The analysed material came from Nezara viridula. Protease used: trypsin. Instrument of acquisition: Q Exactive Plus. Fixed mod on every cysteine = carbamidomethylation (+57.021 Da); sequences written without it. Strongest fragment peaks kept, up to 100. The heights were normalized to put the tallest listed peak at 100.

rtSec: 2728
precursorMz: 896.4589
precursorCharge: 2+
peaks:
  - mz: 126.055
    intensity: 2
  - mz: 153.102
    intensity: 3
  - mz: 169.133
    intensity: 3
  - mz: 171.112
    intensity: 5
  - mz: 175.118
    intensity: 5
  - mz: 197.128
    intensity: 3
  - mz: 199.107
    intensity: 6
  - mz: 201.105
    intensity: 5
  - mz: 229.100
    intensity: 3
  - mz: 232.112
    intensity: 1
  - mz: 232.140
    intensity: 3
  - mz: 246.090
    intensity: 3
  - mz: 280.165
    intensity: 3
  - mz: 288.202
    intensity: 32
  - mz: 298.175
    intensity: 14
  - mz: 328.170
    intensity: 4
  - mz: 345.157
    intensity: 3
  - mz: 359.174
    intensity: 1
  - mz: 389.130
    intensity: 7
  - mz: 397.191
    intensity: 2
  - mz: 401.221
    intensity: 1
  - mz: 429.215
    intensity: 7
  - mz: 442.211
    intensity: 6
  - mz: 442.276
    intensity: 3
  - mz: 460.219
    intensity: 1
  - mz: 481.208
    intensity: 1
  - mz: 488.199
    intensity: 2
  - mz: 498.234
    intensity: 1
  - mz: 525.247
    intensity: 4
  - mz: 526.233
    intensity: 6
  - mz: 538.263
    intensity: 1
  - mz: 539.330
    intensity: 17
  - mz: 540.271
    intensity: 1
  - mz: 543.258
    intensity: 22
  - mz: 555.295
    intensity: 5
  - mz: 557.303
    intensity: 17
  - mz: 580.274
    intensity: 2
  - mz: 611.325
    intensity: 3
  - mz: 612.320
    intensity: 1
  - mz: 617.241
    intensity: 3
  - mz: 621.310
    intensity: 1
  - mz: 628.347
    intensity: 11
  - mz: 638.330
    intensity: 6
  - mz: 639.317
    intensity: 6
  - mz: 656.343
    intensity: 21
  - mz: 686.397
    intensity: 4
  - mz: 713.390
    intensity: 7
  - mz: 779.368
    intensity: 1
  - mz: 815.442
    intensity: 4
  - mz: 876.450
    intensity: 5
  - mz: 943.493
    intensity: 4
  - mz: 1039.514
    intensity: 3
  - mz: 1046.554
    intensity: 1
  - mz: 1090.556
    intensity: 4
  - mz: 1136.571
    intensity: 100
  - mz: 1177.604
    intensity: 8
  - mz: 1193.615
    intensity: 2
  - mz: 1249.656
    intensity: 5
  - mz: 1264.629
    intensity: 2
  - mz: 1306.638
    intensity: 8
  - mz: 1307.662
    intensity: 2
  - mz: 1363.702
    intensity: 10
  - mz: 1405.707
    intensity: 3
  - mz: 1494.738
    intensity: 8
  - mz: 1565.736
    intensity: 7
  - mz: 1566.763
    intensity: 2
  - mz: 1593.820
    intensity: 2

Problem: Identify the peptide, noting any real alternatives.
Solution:
- TPVMNIPYYGVPGDLR | almost certain, 99%

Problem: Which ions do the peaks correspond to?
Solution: {"175.118": "y1 +R", "288.202": "y2 +L", "557.303": "y5 +PGD", "713.390": "y7 +GV", "876.450": "y8 +Y", "1039.514": "y9 +Y", "1136.571": "y10 +P", "1249.656": "y11 +I", "1363.702": "y12 +N", "1494.738": "y13 +M", "199.107": "b2 +TP", "298.175": "b3 +V", "429.215": "b4 +M", "543.258": "b5 +N", "656.343": "b6 +I", "540.271": "y5-NH3", "280.165": "b3-H2O", "525.247": "b5-H2O", "526.233": "b5-NH3", "638.330": "b6-H2O", "639.317": "b6-NH3", "171.112": "a2", "401.221": "a4", "628.347": "a6", "169.133": "int(PV-CO)", "197.128": "int(PV)", "246.090": "int(MN)", "328.170": "int(PVM)", "345.157": "int(VMN)", "359.174": "int(MNI)", "442.211": "int(PVMN)", "481.208": "int(PYYG)", "555.295": "int(PVMNI)", "580.274": "int(PYYGV)"}

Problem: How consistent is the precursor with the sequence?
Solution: The m/z calculates to 896.4585, so the error is +0.4 ppm.

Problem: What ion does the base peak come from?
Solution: Ion: y10. m/z: 1136.571. Corresponds to the last 10 residues (PYYGVPGDLR), charge 1+.

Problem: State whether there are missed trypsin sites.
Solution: The peptide contains none.

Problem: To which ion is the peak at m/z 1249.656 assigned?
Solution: The ion y11 gives the peak at m/z 1249.656; it corresponds to the last 11 residues (IPYYGVPGDLR), charge 1+.